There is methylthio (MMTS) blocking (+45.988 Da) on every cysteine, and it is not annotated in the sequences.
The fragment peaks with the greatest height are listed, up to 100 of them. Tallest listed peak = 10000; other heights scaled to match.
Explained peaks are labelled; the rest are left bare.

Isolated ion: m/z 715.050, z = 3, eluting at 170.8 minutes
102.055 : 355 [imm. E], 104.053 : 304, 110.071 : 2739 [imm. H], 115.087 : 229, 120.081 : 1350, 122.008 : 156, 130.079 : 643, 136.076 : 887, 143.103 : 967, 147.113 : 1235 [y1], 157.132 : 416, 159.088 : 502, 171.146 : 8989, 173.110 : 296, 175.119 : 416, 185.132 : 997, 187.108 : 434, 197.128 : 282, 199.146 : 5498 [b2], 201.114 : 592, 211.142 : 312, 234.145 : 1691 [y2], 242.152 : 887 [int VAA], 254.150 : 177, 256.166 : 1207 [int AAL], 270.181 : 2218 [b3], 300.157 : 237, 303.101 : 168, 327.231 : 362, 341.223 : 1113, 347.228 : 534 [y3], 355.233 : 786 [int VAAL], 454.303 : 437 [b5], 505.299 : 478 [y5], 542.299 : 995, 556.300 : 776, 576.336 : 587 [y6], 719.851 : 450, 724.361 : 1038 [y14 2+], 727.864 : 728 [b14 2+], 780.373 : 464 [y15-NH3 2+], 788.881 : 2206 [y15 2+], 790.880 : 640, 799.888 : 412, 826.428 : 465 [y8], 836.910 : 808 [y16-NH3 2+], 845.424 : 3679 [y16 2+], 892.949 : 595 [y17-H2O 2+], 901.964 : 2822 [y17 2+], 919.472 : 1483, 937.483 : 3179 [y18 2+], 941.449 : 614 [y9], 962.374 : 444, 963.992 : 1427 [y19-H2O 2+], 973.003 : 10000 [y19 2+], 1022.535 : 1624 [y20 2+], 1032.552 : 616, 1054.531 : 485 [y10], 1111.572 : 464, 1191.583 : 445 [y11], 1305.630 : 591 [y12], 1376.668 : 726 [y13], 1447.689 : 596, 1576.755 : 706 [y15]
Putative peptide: VVAALIEAANHIDDIAGTLSK with a sodium ion in place of a proton (+21.982 Da); the site is not settled - 90%
Observed mass: 2142.128 Da

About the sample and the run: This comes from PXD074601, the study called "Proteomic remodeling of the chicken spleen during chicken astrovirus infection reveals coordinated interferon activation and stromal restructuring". Taxon: Gallus gallus. Protease: trypsin. The instrument in this experiment was Q Exactive.